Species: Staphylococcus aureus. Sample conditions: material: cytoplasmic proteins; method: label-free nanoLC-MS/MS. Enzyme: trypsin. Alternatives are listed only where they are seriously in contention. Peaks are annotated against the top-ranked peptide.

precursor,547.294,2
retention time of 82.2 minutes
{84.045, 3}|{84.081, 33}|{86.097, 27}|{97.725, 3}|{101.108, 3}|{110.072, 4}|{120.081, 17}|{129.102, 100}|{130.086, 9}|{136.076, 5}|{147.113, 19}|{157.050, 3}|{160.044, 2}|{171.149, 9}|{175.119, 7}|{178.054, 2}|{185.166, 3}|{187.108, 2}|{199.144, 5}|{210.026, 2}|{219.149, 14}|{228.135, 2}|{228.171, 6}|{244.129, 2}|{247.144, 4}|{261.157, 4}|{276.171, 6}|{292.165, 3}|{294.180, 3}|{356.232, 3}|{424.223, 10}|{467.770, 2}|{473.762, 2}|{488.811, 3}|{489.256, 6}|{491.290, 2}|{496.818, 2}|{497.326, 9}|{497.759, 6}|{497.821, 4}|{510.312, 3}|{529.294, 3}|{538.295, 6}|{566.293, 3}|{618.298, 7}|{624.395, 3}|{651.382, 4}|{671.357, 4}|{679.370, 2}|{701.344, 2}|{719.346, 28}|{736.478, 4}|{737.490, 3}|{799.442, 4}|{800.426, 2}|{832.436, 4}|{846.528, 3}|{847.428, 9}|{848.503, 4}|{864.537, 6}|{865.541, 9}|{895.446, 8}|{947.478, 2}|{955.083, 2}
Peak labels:
* 175.119 = y1+
* 489.256 = y4+
* 618.298 = y5+
* 719.346 = y6+
* 424.223 = y7++
* 497.759 = y8++
* 247.144 = b2+
* 219.149 = a2+
* 84.045 = imm(E-H2O)
* 84.081 = imm(K-NH3)
* 101.108 = imm(K)
* 120.081 = imm(F)
Leading candidate: VFKTEWAGR, 99%
PTMs: none
Bonds covered: 6 of 8
From protein: Polyribonucleotide nucleotidyltransferase (pnp, Q99UJ8)
Protein's organism: Staphylococcus aureus
Neutral mass: 1092.573 Da
Stretches of unproven order: W6-G8